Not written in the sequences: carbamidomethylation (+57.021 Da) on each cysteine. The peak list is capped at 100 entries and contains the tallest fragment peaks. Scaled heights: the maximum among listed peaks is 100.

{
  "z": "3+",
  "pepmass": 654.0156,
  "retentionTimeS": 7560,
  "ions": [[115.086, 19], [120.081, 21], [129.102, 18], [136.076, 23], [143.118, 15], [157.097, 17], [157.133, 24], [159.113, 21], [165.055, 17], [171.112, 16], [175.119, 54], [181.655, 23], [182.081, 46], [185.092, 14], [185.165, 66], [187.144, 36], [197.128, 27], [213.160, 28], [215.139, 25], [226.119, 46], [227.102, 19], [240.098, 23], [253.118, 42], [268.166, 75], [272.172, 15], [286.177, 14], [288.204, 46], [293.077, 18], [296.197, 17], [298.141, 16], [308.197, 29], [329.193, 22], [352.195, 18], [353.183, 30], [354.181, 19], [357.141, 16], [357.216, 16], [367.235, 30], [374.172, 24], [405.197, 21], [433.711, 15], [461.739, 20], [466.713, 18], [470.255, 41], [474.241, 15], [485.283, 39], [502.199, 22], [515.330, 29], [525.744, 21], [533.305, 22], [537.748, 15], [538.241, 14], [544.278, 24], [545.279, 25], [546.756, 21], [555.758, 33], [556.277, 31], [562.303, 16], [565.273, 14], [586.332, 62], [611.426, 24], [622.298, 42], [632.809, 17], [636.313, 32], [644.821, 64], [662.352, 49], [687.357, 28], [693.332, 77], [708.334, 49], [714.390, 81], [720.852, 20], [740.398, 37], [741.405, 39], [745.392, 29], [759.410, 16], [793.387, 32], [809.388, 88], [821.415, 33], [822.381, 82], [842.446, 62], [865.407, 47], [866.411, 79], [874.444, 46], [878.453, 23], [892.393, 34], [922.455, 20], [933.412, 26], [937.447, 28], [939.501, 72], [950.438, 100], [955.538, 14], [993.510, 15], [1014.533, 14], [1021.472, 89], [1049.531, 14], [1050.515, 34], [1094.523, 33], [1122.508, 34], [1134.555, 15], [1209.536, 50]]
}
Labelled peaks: y1 (175.119), y2 (272.172), y3 (329.193), y5 (485.283), y6 (586.332), y7 (714.390), y8 (842.446), y9 (939.501), y9^2 (470.255), y13^2 (720.852), y16^2 (874.444), b2 (213.160), y9-NH3^2 (461.739), a2 (185.165)
Putative peptide: VLPPLPQEM[+15.9949]PQQTGVGPR - 0.99
Molecular formula: C86H142N24O26S | Calculated monoisotopic mass: 1959.0248 Da | Error: +0.1 ppm | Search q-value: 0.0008

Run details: Source species: Mycobacterium tuberculosis H37Rv. Proteins were cut into peptides with trypsin. Instrument for these spectra: Orbitrap Eclipse.